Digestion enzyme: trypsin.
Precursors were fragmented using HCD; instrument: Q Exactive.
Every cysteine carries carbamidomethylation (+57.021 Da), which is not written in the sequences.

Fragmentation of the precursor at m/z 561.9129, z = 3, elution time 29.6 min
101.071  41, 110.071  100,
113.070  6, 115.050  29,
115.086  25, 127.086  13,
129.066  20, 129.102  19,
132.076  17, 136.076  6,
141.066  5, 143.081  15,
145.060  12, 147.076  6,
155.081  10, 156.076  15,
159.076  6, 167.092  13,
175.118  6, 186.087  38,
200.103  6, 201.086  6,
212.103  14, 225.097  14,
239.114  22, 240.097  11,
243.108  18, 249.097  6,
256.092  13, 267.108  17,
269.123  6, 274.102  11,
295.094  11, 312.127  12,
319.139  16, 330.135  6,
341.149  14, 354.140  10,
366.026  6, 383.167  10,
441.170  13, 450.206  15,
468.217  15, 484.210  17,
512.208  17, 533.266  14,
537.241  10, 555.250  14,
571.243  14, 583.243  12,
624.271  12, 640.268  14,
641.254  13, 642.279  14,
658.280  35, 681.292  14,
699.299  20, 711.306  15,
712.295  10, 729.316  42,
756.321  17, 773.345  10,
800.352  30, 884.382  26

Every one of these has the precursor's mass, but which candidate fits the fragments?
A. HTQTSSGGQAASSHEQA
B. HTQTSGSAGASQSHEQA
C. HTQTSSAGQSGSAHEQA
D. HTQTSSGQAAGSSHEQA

A, sequence HTQTSSGGQAASSHEQA.

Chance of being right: 0.99
Peaks accounted for:
immonium H 110.071
y7 729.316
immonium Q 101.071
int. GQ 186.087
y6 658.280
y8 800.352
int. GG 115.050
b9 884.382
int. AA-CO 115.086
b2 239.114
b7 699.299
int. GGQ 243.108
y4 484.210
int. HE 267.108
b8 756.321
b4-H2O 450.206
int. AA 143.081
y7-H2O 711.306
b4 468.217
b6 642.279
y6-H2O 640.268
y5 571.243
b7-H2O 681.292
b7-H2O++ 341.149
b5 555.250
int. SH 225.097
int. SSHE 441.170
y6-NH3 641.254
b6-H2O 624.271
int. SSH 312.127
int. SG 145.060
int. SHE 354.140
int. ASSH 383.167
y7-NH3 712.295
b5-H2O 537.241
b5-H2O++ 269.123
y2-NH3 201.086
y2-H2O 200.103
int. AS 159.076
int. HE-H2O 249.097
int. AS-H2O 141.066